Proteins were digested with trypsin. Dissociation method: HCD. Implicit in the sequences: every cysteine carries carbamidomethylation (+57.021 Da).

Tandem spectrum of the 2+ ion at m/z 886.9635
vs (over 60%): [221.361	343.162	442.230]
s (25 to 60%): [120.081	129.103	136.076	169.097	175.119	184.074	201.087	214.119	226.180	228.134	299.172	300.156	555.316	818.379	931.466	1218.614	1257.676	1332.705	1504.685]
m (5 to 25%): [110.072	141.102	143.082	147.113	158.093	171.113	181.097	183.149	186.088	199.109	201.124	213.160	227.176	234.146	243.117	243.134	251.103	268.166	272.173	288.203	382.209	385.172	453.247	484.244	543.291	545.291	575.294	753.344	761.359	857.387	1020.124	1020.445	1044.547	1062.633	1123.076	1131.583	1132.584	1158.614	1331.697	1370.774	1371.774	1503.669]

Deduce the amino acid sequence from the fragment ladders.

Since the precursor at m/z 886.9635 has charge 2+, its neutral mass is 1771.912 Da.

Series: y; read from: C-terminus; start: water plus a proton (19.018):
y1 147.113: +128.095 = K
y2 234.146: +87.033 = S
y 575.294: +341.148 = a gap, not read here
y 761.359: +186.065 = possibly W, or A + D, or E + G
y 818.379: +57.020 = G
y 931.466: +113.087 = L/I
y 1044.547: +113.081 = L/I
y 1131.583: +87.036 = S
y 1218.614: +87.031 = S
y 1331.697: +113.083 = L/I
Remainder from the last y ion to MH+: 441.22 = a gap, not read here

b series (read from the N-terminus; start 1.007, a proton):
b 143.082: +142.075 = a mass that would fit A + A
b 214.119: +71.037 = A
b 343.162: +129.043 = E
b 442.230: +99.068 = V
b 555.316: +113.086 = L/I

That gives [142.075 Da]AEVLSSLLG[186.065 Da][341.148 Da]SK; these steps do not settle the rest. L = Leu or Ile.

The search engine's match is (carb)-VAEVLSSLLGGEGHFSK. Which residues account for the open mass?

Gap 142.075 -> (carb)-V (142.074)
Gap 186.065 -> GE (186.064)
Gap 341.148 -> GHF (341.149)
Whole peptide: calculated 1771.910 Da, measured 1771.912.

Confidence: confident, 99%
Labelled peaks:
  110.072 immonium H
  120.081 immonium F
  129.103 y1-H2O
  143.082 b1
  147.113 y1
  214.119 b2
  228.134 int. LGG
  234.146 y2
  300.156 int. AEV
  343.162 b3
  442.230 b4
  555.316 b5
  575.294 y5
  761.359 y7
  818.379 y8
  931.466 y9
  1044.547 y10
  1131.583 y11
  1132.584 y11 iso1
  1218.614 y12
  1331.697 y13
  1332.705 y13 iso1